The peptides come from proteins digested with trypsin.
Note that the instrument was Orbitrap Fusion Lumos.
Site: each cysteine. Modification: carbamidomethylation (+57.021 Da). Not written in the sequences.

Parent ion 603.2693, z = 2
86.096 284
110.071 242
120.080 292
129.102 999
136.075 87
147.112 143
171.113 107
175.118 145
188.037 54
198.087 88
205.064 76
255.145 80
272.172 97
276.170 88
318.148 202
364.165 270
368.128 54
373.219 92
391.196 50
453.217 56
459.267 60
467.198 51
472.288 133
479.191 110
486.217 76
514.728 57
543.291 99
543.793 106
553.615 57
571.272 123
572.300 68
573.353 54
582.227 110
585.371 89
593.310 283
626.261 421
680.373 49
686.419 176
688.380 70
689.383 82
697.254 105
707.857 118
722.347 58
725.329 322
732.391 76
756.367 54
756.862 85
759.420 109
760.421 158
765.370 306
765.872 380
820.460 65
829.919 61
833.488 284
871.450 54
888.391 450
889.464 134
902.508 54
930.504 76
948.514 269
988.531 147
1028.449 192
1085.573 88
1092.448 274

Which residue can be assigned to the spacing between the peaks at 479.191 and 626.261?
Observed 147.070, residue mass 147.068, matched to phenylalanine (F).

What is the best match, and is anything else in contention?
IGM[+15.9949]YVFDGCK - almost certain, 99%

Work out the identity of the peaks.
129.102 = y1-H2O+ | 888.391 = y7+ | 626.261 = y5+ | 725.329 = y6+ | 120.080 = imm F | 86.096 = imm L/I | 1092.448 = y9+ | 364.165 = y3+ | 318.148 = b3+ | 1028.449 = y9-CH4SO+ | 147.112 = y1+ | 571.272 = precursor-CH4SO++ | 479.191 = y4+ | 171.113 = b2+ | 136.075 = imm Y | 368.128 = int GM[+15.9949]Y | 467.198 = int GM[+15.9949]YV